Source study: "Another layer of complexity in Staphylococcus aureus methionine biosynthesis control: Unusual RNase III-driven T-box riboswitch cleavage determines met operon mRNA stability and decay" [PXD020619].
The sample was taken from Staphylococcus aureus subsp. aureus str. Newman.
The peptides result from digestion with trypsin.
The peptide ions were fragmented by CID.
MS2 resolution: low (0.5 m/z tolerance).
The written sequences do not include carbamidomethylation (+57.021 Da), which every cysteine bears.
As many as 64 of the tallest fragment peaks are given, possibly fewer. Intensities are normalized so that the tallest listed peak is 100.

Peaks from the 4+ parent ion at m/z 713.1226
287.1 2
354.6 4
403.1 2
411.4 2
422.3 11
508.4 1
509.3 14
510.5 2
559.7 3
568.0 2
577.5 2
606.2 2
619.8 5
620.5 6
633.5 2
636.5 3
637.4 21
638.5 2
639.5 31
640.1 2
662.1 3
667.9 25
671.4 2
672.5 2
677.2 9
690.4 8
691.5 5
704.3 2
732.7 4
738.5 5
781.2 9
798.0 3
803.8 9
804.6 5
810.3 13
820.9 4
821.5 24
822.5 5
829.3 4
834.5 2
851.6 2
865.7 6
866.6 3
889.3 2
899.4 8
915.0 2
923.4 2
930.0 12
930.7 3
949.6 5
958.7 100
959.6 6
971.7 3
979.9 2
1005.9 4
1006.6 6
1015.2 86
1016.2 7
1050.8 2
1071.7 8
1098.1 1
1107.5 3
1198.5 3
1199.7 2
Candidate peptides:
#1 SPFGGGVHTPELHADNLEGILAQSPGLK(+8.01), probability 0.99
Molecular formula: C120[13C]6H197N33[15N]2O40; Theoretical neutral mass: 2848.4599 Da; Precursor mass error: +0.5 ppm; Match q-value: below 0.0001; Order not fixed by the main ion series: S1-L17, P25-K28
Peak identities:
mz,ion
411.4,y8^2
422.3,y4
509.3,y5
510.5,y5 iso1
637.4,y6
638.5,y6 iso1
639.5,b19^3
677.2,b20^3
690.4,y7-18
781.2,b23^3
810.3,b24^3
821.5,y8
822.5,y8 iso1
865.7,b17^2
930.0,b18^2
958.7,b19^2
1015.2,b20^2
1071.7,b21^2